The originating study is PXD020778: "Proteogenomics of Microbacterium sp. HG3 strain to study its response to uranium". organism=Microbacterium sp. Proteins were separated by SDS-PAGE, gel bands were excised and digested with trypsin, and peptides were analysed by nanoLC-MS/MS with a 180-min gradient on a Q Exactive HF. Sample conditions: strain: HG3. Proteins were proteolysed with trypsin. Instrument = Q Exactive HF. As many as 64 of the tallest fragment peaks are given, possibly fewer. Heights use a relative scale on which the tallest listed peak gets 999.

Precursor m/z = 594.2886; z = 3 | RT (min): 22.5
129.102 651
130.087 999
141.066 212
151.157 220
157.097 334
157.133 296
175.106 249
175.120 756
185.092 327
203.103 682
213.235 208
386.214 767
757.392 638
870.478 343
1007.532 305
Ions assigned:
386.214,y3
175.120,y1
203.103,b2
129.102,internal GV-CO
757.392,y7
870.478,y8
157.097,internal GV
185.092,b2-H2O
1007.532,y9
175.106,a2
Peptide: TTEDNGGVHINSGIPNR (fairly confident, 90%)
Formula: C72H117N25O28; Monoisotopic mass: 1779.8500 Da